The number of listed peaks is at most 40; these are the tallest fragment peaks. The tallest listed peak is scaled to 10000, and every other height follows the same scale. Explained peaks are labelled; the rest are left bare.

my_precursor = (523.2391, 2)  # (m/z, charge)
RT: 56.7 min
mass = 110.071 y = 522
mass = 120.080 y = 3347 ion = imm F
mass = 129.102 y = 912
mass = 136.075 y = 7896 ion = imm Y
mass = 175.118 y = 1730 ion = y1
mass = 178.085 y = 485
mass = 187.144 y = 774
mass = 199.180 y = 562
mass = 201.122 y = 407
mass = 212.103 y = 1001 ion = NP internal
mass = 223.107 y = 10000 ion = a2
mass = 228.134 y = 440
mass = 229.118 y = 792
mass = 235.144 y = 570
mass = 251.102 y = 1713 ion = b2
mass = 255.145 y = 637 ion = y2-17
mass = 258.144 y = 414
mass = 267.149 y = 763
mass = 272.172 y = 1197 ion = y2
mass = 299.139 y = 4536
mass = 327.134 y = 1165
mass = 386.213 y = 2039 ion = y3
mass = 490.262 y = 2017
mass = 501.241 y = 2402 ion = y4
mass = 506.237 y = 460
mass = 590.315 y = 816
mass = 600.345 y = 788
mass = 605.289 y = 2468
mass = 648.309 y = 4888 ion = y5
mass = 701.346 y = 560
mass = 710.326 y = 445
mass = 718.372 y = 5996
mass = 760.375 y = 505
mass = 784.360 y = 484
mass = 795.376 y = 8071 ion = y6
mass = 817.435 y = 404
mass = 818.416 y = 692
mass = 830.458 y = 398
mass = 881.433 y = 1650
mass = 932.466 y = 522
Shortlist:
#1 SYFFDNPR 0.99
Molecular formula: C49H64N12O14; Mass error: -2.7 ppm; Cleavages seen: 6 of 7; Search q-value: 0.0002; Observed mass: 1044.464 Da; Residues the ladder does not order: S1-Y2

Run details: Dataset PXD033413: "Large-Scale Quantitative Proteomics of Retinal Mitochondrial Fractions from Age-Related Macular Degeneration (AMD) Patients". Organism(s): Homo sapiens. Recorded for this sample: material: retinal pigment epithelium, organelle-enriched fraction; clinical group: no AMD (Minnesota Grading System stage 1). The peptides result from digestion with trypsin. Instrument of acquisition: Orbitrap Fusion Lumos.